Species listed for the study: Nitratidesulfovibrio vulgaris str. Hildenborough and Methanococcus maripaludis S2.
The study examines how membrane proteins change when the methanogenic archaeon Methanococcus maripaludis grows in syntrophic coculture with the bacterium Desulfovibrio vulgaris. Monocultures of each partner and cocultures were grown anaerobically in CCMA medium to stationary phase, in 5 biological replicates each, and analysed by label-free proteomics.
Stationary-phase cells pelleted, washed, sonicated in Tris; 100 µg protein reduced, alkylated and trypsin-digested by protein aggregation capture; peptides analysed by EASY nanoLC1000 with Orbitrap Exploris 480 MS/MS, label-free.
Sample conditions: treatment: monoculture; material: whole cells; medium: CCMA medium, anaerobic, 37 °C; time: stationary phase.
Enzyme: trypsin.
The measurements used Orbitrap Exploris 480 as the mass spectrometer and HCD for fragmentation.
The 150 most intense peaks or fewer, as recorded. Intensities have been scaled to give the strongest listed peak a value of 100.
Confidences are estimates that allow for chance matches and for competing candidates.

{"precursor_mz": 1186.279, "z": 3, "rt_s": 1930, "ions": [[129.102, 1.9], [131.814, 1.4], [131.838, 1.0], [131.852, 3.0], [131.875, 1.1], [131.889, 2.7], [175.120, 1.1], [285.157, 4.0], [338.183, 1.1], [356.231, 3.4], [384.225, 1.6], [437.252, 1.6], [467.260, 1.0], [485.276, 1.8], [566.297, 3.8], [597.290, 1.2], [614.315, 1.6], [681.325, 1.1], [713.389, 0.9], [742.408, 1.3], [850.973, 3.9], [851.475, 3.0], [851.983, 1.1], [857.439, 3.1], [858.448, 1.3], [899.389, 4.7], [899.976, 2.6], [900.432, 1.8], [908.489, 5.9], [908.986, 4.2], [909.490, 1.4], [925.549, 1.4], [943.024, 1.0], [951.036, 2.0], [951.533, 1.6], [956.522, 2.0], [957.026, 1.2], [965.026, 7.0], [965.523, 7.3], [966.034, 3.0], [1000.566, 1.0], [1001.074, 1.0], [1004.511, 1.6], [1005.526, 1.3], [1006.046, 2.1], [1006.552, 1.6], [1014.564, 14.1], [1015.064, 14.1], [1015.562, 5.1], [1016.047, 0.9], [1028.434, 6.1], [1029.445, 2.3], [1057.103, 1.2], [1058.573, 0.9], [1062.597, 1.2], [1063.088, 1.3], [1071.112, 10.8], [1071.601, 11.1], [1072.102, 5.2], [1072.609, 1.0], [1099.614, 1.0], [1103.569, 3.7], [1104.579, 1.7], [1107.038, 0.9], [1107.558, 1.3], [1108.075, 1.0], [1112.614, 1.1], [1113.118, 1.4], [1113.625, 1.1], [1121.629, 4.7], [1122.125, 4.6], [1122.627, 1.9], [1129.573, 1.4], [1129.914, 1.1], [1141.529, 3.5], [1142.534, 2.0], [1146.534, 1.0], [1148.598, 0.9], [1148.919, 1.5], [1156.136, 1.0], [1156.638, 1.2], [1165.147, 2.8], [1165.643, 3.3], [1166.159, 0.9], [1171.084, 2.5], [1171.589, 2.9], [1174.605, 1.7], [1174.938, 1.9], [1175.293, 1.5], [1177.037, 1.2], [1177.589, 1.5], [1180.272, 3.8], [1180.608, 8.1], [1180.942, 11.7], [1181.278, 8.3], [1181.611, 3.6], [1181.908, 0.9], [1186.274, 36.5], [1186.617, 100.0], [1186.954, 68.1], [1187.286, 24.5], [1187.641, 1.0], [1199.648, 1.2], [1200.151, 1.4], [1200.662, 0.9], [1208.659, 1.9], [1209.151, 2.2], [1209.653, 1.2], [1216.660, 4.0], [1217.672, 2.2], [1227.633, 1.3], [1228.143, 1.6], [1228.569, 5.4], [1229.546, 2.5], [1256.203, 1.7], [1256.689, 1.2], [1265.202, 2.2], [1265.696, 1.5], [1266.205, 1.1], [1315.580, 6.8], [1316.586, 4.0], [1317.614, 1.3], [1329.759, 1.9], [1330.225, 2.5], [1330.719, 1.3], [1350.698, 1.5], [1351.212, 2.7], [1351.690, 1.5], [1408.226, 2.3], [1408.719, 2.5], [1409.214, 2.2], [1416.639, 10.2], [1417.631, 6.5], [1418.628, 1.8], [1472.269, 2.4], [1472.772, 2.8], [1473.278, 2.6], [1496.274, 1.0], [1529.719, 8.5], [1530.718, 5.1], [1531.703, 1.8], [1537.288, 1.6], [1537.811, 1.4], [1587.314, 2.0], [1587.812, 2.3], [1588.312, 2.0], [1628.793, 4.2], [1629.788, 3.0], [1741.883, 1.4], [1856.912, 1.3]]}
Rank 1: IGNVTEKDFVIKNNKDIVITSSLESMDEVYR
Certainty: 99%
Molecular formula: C155H254N40O53S
Share of listed intensity explained: 86%
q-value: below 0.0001
Protein: Phosphoribosylformylglycinamidine synthase subunit PurL (purL, Q6M0T9)
Location: 953-983
Species: Methanococcus maripaludis
Measured neutral mass: 3555.815 Da
Stretches of unproven order: I1-G2, N13-K15, S25-M26
Marked peaks:
precursor+++ 13C: 1186.62
precursor+++ 13C2: 1186.95
precursor+++: 1186.27
precursor+++ 13C3: 1187.29
b18++: 1014.56
b18++ 13C: 1015.06
precursor-H2O+++ 13C2: 1180.94
b19++: 1071.11
y12: 1416.64
y13: 1529.72
precursor-H2O+++ 13C3: 1181.28
precursor-H2O+++ 13C: 1180.61
b17++ 13C: 965.52
b17++: 965.03
y11: 1315.58
y12 13C: 1417.63
y8: 1028.43
b16++: 908.49
y10: 1228.57
y13 13C: 1530.72
b18++ 13C2: 1015.56
b20++: 1121.63
y7: 899.39
b20++ 13C: 1122.13
b16++ 13C: 908.99
y14: 1628.79
y11 13C: 1316.59
b11: 1216.66
b3: 285.16
b15++: 850.97
y4: 566.30
precursor-H2O+++: 1180.27
b10: 1103.57
y9: 1141.53
a4: 356.23
b21++ 13C: 1165.64
b8: 857.44
b15++ 13C: 851.48
y14 13C: 1629.79
y20++ 13C: 1171.59
b21++: 1165.15
y25++ 13C: 1472.77
b16-NH3++: 899.98
y25++ 13C2: 1473.28
y24++ 13C: 1408.72
y20++: 1171.08
y25++: 1472.27
y24++: 1408.23
y8 13C: 1029.45
y27++ 13C: 1587.81
y24++ 13C2: 1409.21
b22++ 13C: 1209.15
b11 13C: 1217.67
b23++: 1265.20
b18-NH3++: 1006.05
y27++ 13C2: 1588.31
y27++: 1587.31
b17-NH3++: 956.52
y9 13C: 1142.53
b20++ 13C2: 1122.63
b22++: 1208.66
y12 13C2: 1418.63
b5: 485.28
b23-H2O++: 1256.20
b10 13C: 1104.58
b6: 614.32
b4: 384.23
b18-NH3++ 13C: 1006.55
b9: 1004.51
y3: 437.25
y21++ 13C: 1228.14
y23++: 1350.70
b23++ 13C: 1265.70
b16++ 13C2: 909.49
y29+++: 1129.57
b20-H2O++ 13C: 1113.12
y15: 1741.88
y16: 1856.91
y21++: 1227.63
b7: 742.41
b8 13C: 858.45
b23-NH3++: 1256.69
b21-H2O++ 13C: 1156.64
b19-NH3++: 1062.60
b11-NH3: 1199.65
b17-NH3++ 13C: 957.03
b22++ 13C2: 1209.65
b6-NH3: 597.29
b23++ 13C2: 1266.21
b20-H2O++: 1112.61
y2: 338.18
y1: 175.12
y29+++ 13C: 1129.91
b20-H2O++ 13C2: 1113.63
b15++ 13C2: 851.98
y5: 681.33
b21-H2O++: 1156.14
b27++: 1496.27
b5-H2O: 467.26
y19++: 1107.04
b11-NH3 13C: 1200.66